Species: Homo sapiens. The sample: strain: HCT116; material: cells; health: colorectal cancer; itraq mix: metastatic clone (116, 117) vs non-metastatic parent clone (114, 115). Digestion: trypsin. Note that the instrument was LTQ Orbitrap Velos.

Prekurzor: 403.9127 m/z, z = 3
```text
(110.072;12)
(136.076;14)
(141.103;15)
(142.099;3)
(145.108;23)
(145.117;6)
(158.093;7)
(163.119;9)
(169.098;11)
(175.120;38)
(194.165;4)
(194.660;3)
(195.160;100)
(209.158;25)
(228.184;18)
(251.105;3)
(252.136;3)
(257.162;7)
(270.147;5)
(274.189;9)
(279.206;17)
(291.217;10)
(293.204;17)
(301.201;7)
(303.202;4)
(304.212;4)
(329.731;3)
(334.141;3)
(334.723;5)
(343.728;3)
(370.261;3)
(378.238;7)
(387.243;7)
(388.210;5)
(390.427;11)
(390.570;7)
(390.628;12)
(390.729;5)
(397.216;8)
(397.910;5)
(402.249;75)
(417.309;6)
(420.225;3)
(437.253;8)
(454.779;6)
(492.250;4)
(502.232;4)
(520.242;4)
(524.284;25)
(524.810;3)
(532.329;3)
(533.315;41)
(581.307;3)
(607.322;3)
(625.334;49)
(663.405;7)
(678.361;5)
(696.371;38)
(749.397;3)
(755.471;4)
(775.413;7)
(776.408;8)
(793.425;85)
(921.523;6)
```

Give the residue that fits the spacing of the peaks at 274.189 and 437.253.
Difference 163.064, in line with tyrosine (Y) (residue mass 163.063).

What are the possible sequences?
[iTRAQ4plex]-K[iTRAQ4plex]PATSYVR (confidence 99%)

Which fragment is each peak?
immonium Y	136.08
int. PA-CO	141.10
tag ion	145.11
y1-NH3	158.09
int. PA	169.10
y1	175.12
b1(2+)	209.16
int. SY	251.11
int. PAT-H2O	252.14
y2-NH3	257.16
int. PAT	270.15
y2	274.19
b3(2+)	293.20
b4-H2O(2+)	334.72
b4(2+)	343.73
b5-H2O(2+)	378.24
b5(2+)	387.24
y7-H2O(2+)	388.21
y7(2+)	397.22
precursor-H2O(3+)	397.91
b1	417.31
y3-NH3	420.23
y3	437.25
int. PATSY	520.24
y4	524.28
y5-H2O	607.32
y5	625.33
y6-H2O	678.36
y6	696.37
b5-H2O	755.47
y7-H2O	775.41
y7	793.43

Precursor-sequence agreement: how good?
A theoretical m/z of 403.9113 puts the error at +3.4 ppm.

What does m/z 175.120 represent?
m/z 175.120 is y1: the last residue (R), charge 1+.

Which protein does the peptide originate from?
Large ribosomal subunit protein eL28 (RPL28, P46779), residues 72 to 79.

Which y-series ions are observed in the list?
y1, y2, y3, y4, y5, y6 and y7.